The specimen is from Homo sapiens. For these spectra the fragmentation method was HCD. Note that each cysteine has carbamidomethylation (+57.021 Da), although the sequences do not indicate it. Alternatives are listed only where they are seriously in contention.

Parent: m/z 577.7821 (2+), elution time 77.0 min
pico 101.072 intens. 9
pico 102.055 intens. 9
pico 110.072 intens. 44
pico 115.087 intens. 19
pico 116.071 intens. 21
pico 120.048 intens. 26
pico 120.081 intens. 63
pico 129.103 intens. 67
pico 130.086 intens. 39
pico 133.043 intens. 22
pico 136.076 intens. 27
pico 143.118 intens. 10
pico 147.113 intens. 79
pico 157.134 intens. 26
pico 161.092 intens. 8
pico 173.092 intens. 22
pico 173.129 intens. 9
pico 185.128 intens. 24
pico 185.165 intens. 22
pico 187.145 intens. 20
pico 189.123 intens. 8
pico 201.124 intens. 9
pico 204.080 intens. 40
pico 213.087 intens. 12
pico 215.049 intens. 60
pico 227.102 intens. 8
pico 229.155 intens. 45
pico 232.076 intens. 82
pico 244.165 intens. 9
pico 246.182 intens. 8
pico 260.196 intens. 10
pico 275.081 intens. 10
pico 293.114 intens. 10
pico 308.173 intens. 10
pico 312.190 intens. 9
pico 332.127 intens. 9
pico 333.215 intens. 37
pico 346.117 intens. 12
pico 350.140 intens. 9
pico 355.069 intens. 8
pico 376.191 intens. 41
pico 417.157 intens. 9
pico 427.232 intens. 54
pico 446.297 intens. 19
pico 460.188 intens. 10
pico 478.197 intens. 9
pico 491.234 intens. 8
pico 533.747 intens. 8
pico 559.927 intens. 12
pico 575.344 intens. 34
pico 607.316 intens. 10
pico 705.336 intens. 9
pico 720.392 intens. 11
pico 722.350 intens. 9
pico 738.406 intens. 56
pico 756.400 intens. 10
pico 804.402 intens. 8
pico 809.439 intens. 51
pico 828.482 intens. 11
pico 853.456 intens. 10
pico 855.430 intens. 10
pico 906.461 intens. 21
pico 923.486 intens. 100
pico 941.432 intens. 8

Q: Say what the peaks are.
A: [(147.113, "y1 +K"), (246.182, "y2 +V"), (333.215, "y3 +S"), (446.297, "y4 +L"), (575.344, "y5 +E"), (738.406, "y6 +Y"), (809.439, "y7 +A"), (923.486, "y8 +N"), (232.076, "b2 +AC"), (346.117, "b3 +N"), (417.157, "b4 +A"), (129.103, "y1-18"), (130.086, "y1-17"), (229.155, "y2-17"), (720.392, "y6-18"), (906.461, "y8-17"), (533.747, "y9-17^2"), (204.080, "a2"), (173.129, "LS-28 internal"), (201.124, "LS internal"), (275.081, "CN internal"), (293.114, "YE internal"), (478.197, "NAYE internal"), (102.055, "immonium E"), (133.043, "immonium C(cam)"), (136.076, "immonium Y")]

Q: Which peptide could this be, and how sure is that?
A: ACNAYELSVK
Match confidence: confident, 99%
Competing matches: nothing close

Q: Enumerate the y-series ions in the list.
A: y1, y2, y3, y4, y5, y6, y7 and y8.

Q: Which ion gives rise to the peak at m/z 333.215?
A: The ion y3 gives the peak at m/z 333.215; it corresponds to the last 3 residues (SVK), charge 1+.

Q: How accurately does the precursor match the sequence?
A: Taking 577.7792 as the calculated m/z, the error equals +5.1 ppm.